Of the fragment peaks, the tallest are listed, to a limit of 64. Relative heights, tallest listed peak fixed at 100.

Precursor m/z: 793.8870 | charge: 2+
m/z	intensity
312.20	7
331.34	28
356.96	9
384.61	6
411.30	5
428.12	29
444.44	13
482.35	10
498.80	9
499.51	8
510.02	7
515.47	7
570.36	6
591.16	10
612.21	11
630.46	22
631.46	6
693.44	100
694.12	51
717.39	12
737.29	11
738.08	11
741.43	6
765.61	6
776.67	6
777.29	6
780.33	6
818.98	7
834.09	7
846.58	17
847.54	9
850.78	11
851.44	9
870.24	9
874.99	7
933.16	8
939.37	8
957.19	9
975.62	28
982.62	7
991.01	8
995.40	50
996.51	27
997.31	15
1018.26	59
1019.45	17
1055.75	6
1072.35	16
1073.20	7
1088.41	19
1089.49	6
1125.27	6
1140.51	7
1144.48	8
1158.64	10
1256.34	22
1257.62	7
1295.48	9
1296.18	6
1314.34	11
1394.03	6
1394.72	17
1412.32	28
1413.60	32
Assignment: SNPAELEESDALGVR, 99%
Mods: none | Formula: C65H107N19O27 | Calculated monoisotopic mass: 1585.7584 Da | Precursor error: +0.7 ppm | Share of listed intensity explained: 41% | Cleavages seen: 9 of 14 | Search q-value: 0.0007 | Neutral mass: 1585.759 Da | Specificity: one end was not made by the enzyme
Fragment assignments: 331.34 = y(3)+, 444.44 = y(4)+, 515.47 = y(5)+, 630.46 = y(6)+, 717.39 = y(7)+, 846.58 = y(8)+, 975.62 = y(9)+, 1088.41 = y(10)+, 693.44 = y(13)++, 612.21 = b(6)+, 741.43 = b(7)+, 870.24 = b(8)+, 1072.35 = b(10)+, 1256.34 = b(12)+, 482.35 = b(5)-NH3+, 939.37 = b(9)-H2O+, 1295.48 = b(13)-H2O+, 1394.72 = b(14)-H2O+, 631.46 = y(6)+ iso1, 847.54 = y(8)+ iso1, 1073.20 = b(10)+ iso1, 1089.49 = y(10)+ iso1

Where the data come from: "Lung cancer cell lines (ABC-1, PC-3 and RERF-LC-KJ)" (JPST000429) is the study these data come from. The analysed material came from Homo sapiens. Recorded for this sample: strain: RERF-LC-KJ; material: cells; health: lung adenocarcinoma. Proteolytic enzyme: trypsin. Instrument: LTQ Orbitrap, CID. Fragment m/z values are accurate only to about 0.5.